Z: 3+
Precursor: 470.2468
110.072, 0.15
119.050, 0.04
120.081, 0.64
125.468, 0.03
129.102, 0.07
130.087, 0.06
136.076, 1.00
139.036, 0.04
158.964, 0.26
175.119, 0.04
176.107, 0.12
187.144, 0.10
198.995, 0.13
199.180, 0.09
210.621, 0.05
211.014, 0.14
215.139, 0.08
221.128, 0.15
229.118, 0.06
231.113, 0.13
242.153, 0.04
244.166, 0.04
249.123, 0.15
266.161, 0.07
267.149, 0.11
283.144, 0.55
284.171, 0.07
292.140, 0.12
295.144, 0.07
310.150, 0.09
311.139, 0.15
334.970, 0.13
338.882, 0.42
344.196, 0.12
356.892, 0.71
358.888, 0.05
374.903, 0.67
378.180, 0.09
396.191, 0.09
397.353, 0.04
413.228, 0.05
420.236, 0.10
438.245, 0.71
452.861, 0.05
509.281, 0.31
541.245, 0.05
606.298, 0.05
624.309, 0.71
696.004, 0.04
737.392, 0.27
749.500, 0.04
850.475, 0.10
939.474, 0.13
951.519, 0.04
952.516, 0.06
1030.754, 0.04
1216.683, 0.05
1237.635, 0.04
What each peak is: 284.171 [y2 +HK], 438.245 [y4 +PG], 509.281 [y5 +A], 624.309 [y6 +D], 737.392 [y7 +I], 850.475 [y8 +L], 951.519 [y9 +T], 311.139 [b2 +YF], 129.102 [y1-H2O], 130.087 [y1-NH3], 266.161 [y2-H2O], 420.236 [y4-H2O], 606.298 [y6-H2O], 541.245 [b4-H2O], 283.144 [a2], 187.144 [TL-CO internal], 215.139 [TL internal], 221.128 [FT-CO internal], 229.118 [ID internal], 231.113 [FT-H2O internal], 249.123 [FT internal], 267.149 [FF-CO internal], 292.140 [PGH internal], 295.144 [FF internal], 378.180 [FFT-H2O internal], 396.191 [FFT internal], 110.072 [Imm-H], 120.081 [Imm-F], 136.076 [Imm-Y]
Top candidate: YFFTLIDAPGHK (very strong)
Molecular formula: C69H97N15O17; Theoretical neutral mass: 1407.7187 Da; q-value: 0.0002; Order not fixed by the main ion series: Y1-F2, P9-G10, H11-K12

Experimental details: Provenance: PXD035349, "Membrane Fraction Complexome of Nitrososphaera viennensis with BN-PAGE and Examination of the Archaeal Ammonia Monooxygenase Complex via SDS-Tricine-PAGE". The sample under study is from Nitrososphaera viennensis EN76. The sample: strain: EN76; material: membrane fraction; medium: freshwater medium with ammonium chloride and pyruvate; setting: continuous bioreactor culture; extract: n-dodecyl-beta-D-maltoside solubilised membrane proteins, gel bands. Digest: trypsin. Mass spectrometer used: Q Exactive HF. Processing: isotope clusters collapsed and converted to charge 1; other peaks left as measured.